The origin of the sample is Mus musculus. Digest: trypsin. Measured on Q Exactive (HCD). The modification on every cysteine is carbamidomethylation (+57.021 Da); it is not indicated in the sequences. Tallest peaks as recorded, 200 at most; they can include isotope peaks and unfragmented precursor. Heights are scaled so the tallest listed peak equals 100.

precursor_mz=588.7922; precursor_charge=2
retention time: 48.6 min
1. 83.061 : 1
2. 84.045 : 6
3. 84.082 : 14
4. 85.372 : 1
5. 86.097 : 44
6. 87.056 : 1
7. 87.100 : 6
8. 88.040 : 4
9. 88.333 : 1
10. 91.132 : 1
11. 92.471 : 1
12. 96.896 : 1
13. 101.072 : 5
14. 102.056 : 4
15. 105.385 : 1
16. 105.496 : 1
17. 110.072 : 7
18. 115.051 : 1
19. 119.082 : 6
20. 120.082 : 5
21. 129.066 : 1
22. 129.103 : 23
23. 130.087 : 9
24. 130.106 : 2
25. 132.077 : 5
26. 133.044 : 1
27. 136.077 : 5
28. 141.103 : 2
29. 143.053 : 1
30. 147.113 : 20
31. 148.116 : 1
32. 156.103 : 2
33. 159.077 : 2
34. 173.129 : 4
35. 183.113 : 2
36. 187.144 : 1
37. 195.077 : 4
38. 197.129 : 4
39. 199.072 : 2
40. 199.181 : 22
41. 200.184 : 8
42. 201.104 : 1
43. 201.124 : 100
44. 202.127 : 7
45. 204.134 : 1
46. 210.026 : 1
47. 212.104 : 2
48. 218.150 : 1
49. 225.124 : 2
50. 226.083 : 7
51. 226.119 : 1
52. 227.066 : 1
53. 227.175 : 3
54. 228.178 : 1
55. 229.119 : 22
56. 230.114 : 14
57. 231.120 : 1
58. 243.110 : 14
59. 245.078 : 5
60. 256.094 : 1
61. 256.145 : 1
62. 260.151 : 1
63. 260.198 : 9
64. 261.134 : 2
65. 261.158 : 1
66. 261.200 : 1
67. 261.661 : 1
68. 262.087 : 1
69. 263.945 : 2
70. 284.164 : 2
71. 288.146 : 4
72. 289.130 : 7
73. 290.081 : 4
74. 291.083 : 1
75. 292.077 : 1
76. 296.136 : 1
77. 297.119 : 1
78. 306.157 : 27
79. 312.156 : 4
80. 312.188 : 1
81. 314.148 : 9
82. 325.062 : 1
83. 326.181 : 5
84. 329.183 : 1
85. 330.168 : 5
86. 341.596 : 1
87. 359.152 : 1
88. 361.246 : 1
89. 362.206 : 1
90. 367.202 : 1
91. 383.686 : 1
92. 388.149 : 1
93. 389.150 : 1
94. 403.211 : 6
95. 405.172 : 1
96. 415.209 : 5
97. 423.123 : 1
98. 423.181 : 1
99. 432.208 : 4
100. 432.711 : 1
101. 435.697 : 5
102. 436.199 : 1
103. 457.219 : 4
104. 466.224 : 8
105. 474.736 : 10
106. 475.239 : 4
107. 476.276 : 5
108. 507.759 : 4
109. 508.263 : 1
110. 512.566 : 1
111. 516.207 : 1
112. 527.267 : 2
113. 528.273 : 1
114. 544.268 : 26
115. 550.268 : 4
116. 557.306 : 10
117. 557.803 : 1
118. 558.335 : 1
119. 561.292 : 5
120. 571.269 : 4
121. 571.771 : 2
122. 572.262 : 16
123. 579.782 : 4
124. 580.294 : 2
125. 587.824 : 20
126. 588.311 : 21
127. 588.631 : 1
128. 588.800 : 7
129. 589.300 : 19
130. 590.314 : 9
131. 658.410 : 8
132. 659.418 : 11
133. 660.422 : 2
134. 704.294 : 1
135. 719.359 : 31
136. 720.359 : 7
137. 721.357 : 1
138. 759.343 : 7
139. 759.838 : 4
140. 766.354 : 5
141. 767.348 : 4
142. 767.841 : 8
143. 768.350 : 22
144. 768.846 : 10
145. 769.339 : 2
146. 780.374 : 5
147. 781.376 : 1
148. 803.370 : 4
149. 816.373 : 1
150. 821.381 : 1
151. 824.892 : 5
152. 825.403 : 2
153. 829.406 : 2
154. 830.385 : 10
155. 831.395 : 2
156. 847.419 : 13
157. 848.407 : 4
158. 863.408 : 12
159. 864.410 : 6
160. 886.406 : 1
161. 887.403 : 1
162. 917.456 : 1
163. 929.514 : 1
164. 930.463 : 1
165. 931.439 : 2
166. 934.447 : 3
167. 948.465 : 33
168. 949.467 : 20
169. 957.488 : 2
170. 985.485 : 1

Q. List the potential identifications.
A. DITQENSELK
P(correct): 99%

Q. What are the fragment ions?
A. immonium E-H2O at 84.045; immonium K-NH3 at 84.082; immonium L/I at 86.097; immonium N at 87.056; immonium L/I M+1 at 87.100; a1 at 88.040; immonium Q at 101.072; immonium E at 102.056; y1-H2O at 129.103; y1-NH3 at 130.087; y1-H2O M+1 at 130.106; y1 at 147.113; y1 M+1 at 148.116; a2 at 201.124; a2 M+1 at 202.127; internal TQ-H2O at 212.104; b2 at 229.119; internal TQ at 230.114; internal TQ M+1 at 231.120; y2 at 260.198; y2 M+1 at 261.200; b3-H2O at 312.156; b3 at 330.168; y7-H2O 2+ at 415.209; y8-NH3 2+ at 466.224; y8 2+ at 474.736; y8 2+ M+1 at 475.239; y4 at 476.276; p-H2O 2+ at 579.782; y6 at 719.359; y6 M+1 at 720.359; y6 M+2 at 721.357; y7-H2O at 829.406; y7-NH3 at 830.385; y7-NH3 M+1 at 831.395; y7 at 847.419; y8-H2O at 930.463; y8-NH3 at 931.439; y8 at 948.465; y8 M+1 at 949.467